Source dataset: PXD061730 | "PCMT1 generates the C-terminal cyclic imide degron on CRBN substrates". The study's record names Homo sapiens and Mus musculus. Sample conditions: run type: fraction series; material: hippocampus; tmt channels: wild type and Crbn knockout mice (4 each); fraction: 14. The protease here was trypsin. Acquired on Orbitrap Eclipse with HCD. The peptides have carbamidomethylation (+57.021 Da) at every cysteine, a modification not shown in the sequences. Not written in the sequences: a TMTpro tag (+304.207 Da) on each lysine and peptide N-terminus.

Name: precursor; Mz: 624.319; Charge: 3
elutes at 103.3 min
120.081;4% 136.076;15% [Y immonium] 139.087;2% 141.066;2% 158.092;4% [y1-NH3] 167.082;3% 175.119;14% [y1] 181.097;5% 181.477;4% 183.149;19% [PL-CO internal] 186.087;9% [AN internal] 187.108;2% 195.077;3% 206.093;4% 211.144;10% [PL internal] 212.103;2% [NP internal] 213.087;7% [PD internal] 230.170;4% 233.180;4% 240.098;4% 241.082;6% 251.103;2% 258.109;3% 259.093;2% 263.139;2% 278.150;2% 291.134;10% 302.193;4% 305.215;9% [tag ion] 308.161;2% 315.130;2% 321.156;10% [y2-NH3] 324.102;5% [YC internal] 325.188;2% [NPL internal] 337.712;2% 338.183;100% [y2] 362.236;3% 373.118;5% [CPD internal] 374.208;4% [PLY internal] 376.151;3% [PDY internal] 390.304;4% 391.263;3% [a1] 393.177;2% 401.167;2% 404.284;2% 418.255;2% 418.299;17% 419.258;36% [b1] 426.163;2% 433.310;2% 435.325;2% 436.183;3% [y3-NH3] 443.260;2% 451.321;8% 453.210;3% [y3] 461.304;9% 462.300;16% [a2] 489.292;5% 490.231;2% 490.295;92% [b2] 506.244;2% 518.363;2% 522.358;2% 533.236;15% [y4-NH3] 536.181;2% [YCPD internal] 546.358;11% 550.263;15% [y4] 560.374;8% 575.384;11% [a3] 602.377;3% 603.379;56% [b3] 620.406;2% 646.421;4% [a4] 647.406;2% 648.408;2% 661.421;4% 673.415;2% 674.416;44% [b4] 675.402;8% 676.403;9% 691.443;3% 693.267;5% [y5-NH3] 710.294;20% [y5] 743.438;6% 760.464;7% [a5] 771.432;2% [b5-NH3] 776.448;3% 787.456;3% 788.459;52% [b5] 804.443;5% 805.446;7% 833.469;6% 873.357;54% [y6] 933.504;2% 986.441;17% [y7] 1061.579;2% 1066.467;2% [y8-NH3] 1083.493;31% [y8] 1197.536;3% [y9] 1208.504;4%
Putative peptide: NALANPLYCPDYR, 99%
Calculated monoisotopic mass: 1869.9368 Da
Intensity explained: 75%
Bond coverage: 12 of 12
Order taken from the database: none